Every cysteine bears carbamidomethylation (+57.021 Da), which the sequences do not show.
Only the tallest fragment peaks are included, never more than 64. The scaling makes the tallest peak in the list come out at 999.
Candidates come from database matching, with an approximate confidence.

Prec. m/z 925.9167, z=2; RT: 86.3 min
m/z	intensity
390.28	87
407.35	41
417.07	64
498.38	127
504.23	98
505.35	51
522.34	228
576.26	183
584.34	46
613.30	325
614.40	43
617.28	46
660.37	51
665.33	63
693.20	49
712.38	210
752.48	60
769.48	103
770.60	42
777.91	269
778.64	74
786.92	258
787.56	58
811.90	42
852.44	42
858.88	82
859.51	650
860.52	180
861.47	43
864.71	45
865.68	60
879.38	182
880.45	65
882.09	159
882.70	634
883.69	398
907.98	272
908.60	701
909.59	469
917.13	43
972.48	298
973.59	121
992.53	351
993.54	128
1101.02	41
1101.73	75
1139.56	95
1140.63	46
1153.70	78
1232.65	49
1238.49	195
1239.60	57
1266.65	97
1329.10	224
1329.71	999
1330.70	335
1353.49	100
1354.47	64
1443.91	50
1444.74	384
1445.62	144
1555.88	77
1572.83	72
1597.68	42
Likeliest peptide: FMQDPMEIFVDDETK[Label:13C(6)]
Assignment confidence: 0.99
Modified residues: a heavy SILAC label on K15
Elemental formula: C75[13C]6H121N17O28S2
Theoretical neutral mass: 1849.8210 Da
Mass error: -1.1 ppm
Matched intensity: 59%
Bond coverage: 12 of 14
Annotated peaks:
b3-NH3: 390.28
b3: 407.35
y4: 498.38
b4-H2O: 504.23
b4: 522.34
y5: 613.30
y5+i: 614.40
y11²⁺: 665.33
y6: 712.38
y13-H2O²⁺: 777.91
y13²⁺: 786.92
y14²⁺: 852.44
y7: 859.51
y7+i: 860.52
b7: 879.38
b7+i: 880.45
p-H2O²⁺: 917.13
y8: 972.48
y8+i: 973.59
b8: 992.53
b8+i: 993.54
y9: 1101.73
b9: 1139.56
b9+i: 1140.63
y10: 1232.65
b10: 1238.49
b10+i: 1239.60
y11: 1329.71
y11+i: 1330.70
y12: 1444.74
y12+i: 1445.62
y13-NH3: 1555.88
y13: 1572.83
b13: 1597.68

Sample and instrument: The sample was sourced from Mus musculus. Sample conditions: strain: TtT/GF; material: cultured cells; silac mix: vehicle (light) and SB431542 TGFβ receptor I inhibitor (heavy); fraction: fraction 2. Protease: trypsin. Mass spectrometer: LTQ Orbitrap. Fragment masses are of low resolution, good to about 0.5 m/z.